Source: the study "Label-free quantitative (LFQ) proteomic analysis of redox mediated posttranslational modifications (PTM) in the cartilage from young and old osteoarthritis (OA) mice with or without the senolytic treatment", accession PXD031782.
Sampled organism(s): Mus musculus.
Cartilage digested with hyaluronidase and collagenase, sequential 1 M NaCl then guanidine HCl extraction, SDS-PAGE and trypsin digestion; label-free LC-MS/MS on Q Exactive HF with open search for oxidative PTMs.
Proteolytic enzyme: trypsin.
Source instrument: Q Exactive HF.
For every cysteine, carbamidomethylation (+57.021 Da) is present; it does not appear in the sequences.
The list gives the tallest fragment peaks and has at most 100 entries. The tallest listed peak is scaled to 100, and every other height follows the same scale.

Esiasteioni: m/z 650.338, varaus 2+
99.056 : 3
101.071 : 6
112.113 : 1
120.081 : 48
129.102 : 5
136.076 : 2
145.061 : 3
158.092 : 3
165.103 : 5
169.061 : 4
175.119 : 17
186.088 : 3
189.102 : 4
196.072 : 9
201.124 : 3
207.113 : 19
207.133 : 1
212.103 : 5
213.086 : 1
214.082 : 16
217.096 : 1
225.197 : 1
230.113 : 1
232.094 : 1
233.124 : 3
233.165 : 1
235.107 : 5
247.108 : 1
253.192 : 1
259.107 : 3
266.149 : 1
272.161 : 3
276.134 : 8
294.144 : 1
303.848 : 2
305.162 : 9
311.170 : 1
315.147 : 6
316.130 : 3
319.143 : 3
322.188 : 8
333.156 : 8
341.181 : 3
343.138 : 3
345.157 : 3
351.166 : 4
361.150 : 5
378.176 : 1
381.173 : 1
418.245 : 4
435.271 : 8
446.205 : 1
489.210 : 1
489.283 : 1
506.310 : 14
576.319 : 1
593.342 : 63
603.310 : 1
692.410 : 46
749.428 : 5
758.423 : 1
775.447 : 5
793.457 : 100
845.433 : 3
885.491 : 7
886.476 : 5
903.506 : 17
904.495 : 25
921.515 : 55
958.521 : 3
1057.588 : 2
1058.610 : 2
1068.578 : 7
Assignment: GSSFQTVSALFR
ID confidence: very high, 99%
Lower-ranked matches: nothing close
Modified residues: none
Chemical formula: C58H90N16O18
Calculated mass: 1298.6619 Da
Explained intensity: 81%
Bonds covered: 10 of 11
Order not fixed by the main ion series: G1-S2
Peak identities:
y1	175.119
y2	322.188
y3	435.271
y4	506.310
y5	593.342
y6	692.410
y7	793.457
y8	921.515
y9	1068.578
b2	145.061
b3	232.094
y1-NH3	158.092
y2-NH3	305.162
y3-NH3	418.245
y4-NH3	489.283
y5-NH3	576.319
y7-H2O	775.447
y8-H2O	903.506
y8-NH3	904.495
b3-H2O	214.082
b4-H2O	361.150
b5-H2O	489.210
int. TV	201.124
int. SF-CO	207.113
int. QT-H2O	212.103
int. SF-H2O	217.096
int. QT	230.113
int. SF	235.107
int. SAL	272.161
int. FQ	276.134
Q immonium	101.071
F immonium	120.081